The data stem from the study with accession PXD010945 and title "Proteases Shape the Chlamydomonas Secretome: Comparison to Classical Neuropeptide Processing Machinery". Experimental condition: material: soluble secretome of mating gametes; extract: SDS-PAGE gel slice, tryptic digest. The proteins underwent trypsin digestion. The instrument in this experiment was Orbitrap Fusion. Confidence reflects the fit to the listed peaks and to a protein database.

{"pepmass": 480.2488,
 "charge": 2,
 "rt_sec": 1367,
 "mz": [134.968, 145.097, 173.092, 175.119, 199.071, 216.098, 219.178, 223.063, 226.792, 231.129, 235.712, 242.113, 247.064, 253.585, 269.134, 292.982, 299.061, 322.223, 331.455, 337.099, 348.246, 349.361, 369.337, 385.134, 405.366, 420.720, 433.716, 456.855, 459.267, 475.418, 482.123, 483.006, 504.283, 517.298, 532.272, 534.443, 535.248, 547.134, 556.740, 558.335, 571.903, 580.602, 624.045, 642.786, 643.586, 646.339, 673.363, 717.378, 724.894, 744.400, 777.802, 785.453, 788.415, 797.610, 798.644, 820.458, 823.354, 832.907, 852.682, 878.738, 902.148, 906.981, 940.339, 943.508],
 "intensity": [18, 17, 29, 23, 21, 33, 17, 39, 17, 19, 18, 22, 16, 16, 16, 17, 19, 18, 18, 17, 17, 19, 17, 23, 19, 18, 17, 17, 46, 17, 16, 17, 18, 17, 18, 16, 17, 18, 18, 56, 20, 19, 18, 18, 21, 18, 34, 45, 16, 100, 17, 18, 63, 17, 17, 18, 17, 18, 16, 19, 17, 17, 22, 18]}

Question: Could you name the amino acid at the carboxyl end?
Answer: R, that is, arginine.

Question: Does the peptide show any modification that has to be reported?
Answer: No, there is none to report.

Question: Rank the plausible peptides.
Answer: TNADVNAVR
P(correct): 0.99
Competing matches: none close

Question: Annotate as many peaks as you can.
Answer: 744.400: y7+, 558.335: y5+, 459.267: y4+, 673.363: y6+, 216.098: b2+, 385.134: b4-NH3+, 175.119: y1+, 199.071: b2-NH3+, 420.720: y8-H2O++

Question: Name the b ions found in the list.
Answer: b2.

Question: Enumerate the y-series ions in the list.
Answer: y1, y4, y5, y6 and y7.